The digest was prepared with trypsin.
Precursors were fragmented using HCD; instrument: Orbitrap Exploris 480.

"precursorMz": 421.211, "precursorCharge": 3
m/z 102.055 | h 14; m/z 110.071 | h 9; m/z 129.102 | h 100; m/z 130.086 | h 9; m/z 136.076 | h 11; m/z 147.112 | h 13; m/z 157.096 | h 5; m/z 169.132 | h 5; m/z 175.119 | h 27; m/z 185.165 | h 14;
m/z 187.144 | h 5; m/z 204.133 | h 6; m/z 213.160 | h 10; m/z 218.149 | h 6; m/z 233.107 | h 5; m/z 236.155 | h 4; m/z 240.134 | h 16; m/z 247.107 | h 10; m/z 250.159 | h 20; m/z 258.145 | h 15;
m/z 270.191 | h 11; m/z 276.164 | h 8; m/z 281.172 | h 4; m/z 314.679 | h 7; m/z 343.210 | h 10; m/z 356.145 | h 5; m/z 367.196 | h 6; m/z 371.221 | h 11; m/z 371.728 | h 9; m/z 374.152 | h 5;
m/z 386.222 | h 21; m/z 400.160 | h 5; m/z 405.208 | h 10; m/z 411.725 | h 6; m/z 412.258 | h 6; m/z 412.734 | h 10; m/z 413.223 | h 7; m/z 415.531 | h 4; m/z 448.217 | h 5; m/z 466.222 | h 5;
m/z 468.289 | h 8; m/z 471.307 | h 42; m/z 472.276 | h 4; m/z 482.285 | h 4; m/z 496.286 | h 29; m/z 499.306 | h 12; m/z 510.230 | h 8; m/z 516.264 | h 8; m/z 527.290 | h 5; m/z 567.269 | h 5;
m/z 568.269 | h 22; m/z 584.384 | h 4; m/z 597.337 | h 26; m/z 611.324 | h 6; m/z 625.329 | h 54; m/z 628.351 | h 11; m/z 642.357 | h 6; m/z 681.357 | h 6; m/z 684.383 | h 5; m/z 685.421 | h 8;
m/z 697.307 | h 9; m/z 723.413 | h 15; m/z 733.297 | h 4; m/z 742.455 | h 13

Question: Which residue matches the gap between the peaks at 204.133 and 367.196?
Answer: It works out to 163.063, which fits tyrosine (Y) (residue mass 163.063).

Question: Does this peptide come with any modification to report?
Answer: Nope.

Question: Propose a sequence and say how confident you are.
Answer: KEDHASNLYGK
How sure: 99%

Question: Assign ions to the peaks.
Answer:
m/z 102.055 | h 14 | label immonium E; m/z 110.071 | h 9 | label immonium H; m/z 129.102 | h 100 | label y1-H2O; m/z 130.086 | h 9 | label y1-NH3; m/z 136.076 | h 11 | label immonium Y; m/z 147.112 | h 13 | label y1; m/z 157.096 | h 5 | label unassigned; m/z 169.132 | h 5 | label unassigned; m/z 175.119 | h 27 | label unassigned; m/z 185.165 | h 14 | label unassigned;
m/z 187.144 | h 5 | label unassigned; m/z 204.133 | h 6 | label y2; m/z 213.160 | h 10 | label unassigned; m/z 218.149 | h 6 | label unassigned; m/z 233.107 | h 5 | label unassigned; m/z 236.155 | h 4 | label unassigned; m/z 240.134 | h 16 | label b2-H2O; m/z 247.107 | h 10 | label b4-NH3++; m/z 250.159 | h 20 | label unassigned; m/z 258.145 | h 15 | label b2;
m/z 270.191 | h 11 | label unassigned; m/z 276.164 | h 8 | label unassigned; m/z 281.172 | h 4 | label unassigned; m/z 314.679 | h 7 | label unassigned; m/z 343.210 | h 10 | label unassigned; m/z 356.145 | h 5 | label b3-NH3; m/z 367.196 | h 6 | label y3; m/z 371.221 | h 11 | label unassigned; m/z 371.728 | h 9 | label unassigned; m/z 374.152 | h 5 | label unassigned;
m/z 386.222 | h 21 | label unassigned; m/z 400.160 | h 5 | label unassigned; m/z 405.208 | h 10 | label unassigned; m/z 411.725 | h 6 | label unassigned; m/z 412.258 | h 6 | label unassigned; m/z 412.734 | h 10 | label unassigned; m/z 413.223 | h 7 | label unassigned; m/z 415.531 | h 4 | label prec-NH3+++; m/z 448.217 | h 5 | label b8++; m/z 466.222 | h 5 | label unassigned;
m/z 468.289 | h 8 | label unassigned; m/z 471.307 | h 42 | label unassigned; m/z 472.276 | h 4 | label unassigned; m/z 482.285 | h 4 | label unassigned; m/z 496.286 | h 29 | label unassigned; m/z 499.306 | h 12 | label unassigned; m/z 510.230 | h 8 | label b4; m/z 516.264 | h 8 | label unassigned; m/z 527.290 | h 5 | label unassigned; m/z 567.269 | h 5 | label y10++;
m/z 568.269 | h 22 | label unassigned; m/z 584.384 | h 4 | label unassigned; m/z 597.337 | h 26 | label unassigned; m/z 611.324 | h 6 | label unassigned; m/z 625.329 | h 54 | label unassigned; m/z 628.351 | h 11 | label unassigned; m/z 642.357 | h 6 | label unassigned; m/z 681.357 | h 6 | label y6; m/z 684.383 | h 5 | label unassigned; m/z 685.421 | h 8 | label unassigned;
m/z 697.307 | h 9 | label unassigned; m/z 723.413 | h 15 | label unassigned; m/z 733.297 | h 4 | label unassigned; m/z 742.455 | h 13 | label unassigned

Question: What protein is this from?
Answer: ErfK/YbiS/YcfS/YnhG family protein (Amuc_0820, B2UQB8), residues 127 to 137.

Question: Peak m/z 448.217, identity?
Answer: m/z: 448.217 | Ion: b8++ | Description: the first 8 residues (KEDHASNL), charge 2+

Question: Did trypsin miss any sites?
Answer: The count is 1, after K1.